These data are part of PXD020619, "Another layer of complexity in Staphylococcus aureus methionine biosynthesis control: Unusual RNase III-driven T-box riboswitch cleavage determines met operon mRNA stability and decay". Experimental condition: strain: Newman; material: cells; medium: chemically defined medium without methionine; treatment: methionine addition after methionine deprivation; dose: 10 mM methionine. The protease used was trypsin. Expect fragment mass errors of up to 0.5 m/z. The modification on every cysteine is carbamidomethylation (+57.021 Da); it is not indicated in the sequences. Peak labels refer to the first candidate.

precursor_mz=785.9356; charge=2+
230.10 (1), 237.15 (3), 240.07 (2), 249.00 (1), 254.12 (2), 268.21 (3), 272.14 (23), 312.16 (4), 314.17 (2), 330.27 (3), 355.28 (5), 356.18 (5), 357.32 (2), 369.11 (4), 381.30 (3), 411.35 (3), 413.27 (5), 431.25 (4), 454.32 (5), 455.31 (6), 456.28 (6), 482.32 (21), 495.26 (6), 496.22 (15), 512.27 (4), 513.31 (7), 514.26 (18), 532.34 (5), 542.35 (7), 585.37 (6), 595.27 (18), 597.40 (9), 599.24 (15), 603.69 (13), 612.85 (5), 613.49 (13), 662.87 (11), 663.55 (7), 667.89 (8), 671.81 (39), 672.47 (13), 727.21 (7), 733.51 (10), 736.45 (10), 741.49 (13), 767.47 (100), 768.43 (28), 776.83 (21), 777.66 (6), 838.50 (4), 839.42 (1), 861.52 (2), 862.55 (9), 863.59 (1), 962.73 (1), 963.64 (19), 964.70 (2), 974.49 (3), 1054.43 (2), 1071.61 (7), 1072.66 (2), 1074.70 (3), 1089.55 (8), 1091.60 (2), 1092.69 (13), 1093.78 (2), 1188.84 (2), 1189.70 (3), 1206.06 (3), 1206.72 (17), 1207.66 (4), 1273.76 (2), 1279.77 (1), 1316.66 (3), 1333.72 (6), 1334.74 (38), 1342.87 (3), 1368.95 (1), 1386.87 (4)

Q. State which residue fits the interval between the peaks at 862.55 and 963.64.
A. The peaks are 101.09 apart, matching threonine (T) with residue mass 101.05.

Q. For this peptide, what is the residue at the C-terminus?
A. R, that is, arginine.

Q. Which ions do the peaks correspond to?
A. 411.35 is y(3); 482.32 is y(4); 597.40 is y(5); 733.51 is y(6); 862.55 is y(7); 963.64 is y(8); 1092.69 is y(9); 1206.72 is y(10); 1342.87 is y(11); 671.81 is y(11)^2; 736.45 is y(12)^2; 838.50 is b(7); 974.49 is b(8); 1089.55 is b(9); 1273.76 is b(11); 1386.87 is b(12); 1074.70 is y(9)-H2O; 1189.70 is y(10)-NH3; 662.87 is y(11)-H2O^2; 1071.61 is b(9)-H2O; 776.83 is parent-H2O^2; 839.42 is b(7) M+1; 863.59 is y(7) M+1; 964.70 is y(8) M+1; 1093.78 is y(9) M+1; 1207.66 is y(10) M+1

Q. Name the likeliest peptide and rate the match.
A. VEK[Label:13C(6)15N(2)]NETEK[Label:13C(6)15N(2)]DALIR[Label:13C(6)15N(4)], probability 99%

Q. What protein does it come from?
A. 8-oxo-dGTP diphosphatase (NWMN_2387, A0A0H3KAH9), residues 40 to 52.

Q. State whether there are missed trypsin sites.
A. The peptide contains none.

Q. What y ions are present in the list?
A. y3, y4, y5, y6, y7, y8, y9, y10, y11 and y12.